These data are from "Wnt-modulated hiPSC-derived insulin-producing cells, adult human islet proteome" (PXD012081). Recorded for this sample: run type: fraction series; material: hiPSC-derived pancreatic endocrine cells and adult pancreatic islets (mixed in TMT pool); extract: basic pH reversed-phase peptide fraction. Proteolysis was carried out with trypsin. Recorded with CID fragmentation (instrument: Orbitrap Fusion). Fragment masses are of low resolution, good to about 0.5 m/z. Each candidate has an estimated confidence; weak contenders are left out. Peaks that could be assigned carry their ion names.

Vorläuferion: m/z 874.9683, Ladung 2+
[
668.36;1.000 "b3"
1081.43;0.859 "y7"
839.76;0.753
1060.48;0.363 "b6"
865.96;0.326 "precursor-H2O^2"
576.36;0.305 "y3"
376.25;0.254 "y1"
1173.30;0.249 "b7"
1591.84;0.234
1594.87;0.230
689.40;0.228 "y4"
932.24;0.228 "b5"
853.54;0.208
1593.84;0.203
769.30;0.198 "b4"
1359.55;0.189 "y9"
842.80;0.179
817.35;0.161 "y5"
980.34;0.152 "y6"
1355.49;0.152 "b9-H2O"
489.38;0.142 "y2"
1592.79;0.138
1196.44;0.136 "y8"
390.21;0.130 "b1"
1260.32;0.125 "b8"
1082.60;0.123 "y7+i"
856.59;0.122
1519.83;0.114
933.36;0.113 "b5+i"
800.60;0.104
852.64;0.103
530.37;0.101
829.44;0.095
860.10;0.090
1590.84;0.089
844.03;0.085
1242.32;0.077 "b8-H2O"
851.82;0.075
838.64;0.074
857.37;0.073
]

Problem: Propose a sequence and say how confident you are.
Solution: {"(+229.16)-C(+57.02)YDTYQLSLK(+229.16)": "confident"}

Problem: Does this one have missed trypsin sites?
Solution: No, none.

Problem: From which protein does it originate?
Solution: Nucleolar protein 10 (NOL10, Q9BSC4), residues 79 to 88.

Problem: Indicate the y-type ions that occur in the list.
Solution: y1, y2, y3, y4, y5, y6, y7, y8 and y9.